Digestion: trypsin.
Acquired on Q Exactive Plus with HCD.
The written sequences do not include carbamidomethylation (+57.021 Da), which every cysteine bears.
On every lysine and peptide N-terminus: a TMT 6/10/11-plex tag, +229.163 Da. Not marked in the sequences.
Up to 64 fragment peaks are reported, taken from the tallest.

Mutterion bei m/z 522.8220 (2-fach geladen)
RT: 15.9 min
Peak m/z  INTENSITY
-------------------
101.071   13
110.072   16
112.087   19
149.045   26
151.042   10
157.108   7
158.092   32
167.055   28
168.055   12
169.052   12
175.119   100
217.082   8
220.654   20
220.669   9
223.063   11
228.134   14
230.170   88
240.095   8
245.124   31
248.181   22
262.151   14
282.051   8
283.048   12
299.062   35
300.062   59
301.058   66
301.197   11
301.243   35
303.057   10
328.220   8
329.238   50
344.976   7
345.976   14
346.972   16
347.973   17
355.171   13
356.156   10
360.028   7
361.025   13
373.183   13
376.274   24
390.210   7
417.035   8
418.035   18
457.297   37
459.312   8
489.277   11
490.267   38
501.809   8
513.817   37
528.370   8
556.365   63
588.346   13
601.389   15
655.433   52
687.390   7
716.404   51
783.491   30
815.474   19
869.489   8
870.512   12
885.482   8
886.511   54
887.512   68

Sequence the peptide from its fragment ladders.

With m/z 522.8220 and charge 2+, the precursor has a neutral mass of 1043.629 Da.

y ladder, read from the C-terminal end, beginning with water plus a proton (19.018):
y1 175.119: +156.101 = R
y2 262.151: +87.032 = S
y3 390.210: +128.059 = Q
y4 489.277: +99.067 = V
y5 588.346: +99.069 = V
y6 716.404: +128.058 = Q
From the end of the y ladder to the whole peptide (MH+): 328.23 = V with the terminal +229.16

b ladder from the N-terminus, baseline proton = 1.007:
b1 329.238: +328.231 = V with the terminal +229.16
b2 457.297: +128.059 = Q
b3 556.365: +99.068 = V
b4 655.433: +99.068 = V
b5 783.491: +128.058 = Q
Last b -> MH+ - H2O (whole peptide): 243.14 = a gap that may be R + S (this step gives no order)

The peptide that matches is VQVVQSR, with a calculated mass of 1043.629 Da.

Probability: 99%
Explained peaks: 101.07 is immonium Q | 112.09 is immonium R-NH3 | 157.11 is y1-H2O | 158.09 is y1-NH3 | 175.12 is y1 | 230.17 is whole tag | 245.12 is y2-NH3 | 262.15 is y2 | 301.24 is a1 | 329.24 is b1 | 373.18 is y3-NH3 | 390.21 is y3 | 457.30 is b2 | 489.28 is y4 | 513.82 is prec-H2O²⁺ | 528.37 is a3 | 556.37 is b3 | 588.35 is y5 | 655.43 is b4 | 716.40 is y6 | 783.49 is b5